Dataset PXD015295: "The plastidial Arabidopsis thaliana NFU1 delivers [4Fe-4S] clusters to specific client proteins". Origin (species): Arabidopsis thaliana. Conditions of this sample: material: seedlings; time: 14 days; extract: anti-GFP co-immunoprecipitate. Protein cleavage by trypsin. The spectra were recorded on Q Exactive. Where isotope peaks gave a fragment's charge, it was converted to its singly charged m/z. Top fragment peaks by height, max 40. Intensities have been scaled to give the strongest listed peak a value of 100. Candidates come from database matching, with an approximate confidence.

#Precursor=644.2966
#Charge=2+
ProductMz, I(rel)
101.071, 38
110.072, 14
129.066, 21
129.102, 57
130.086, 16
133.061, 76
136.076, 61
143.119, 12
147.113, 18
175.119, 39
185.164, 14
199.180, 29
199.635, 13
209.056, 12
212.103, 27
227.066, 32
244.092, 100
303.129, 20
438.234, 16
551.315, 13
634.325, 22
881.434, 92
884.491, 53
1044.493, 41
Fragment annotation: 147.113 is y1, 438.234 is y3, 551.315 is y4, 881.434 is y8, 1044.493 is y9, 244.092 is b2, 129.102 is y1-18, 130.086 is y1-17, 227.066 is b2-17, 101.071 is imm Q, 136.076 is imm Y
Matches: {"DQYGDSAIYQK": "99%"}
Modifications: none
Theoretical neutral mass: 1286.5779 Da
Mass error: +0.6 ppm
Matched intensity: 58%
Cleavages seen: 5 of 10
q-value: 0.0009
Residues whose order the peaks leave open: D1-Q2, G4-A7, Y9-Q10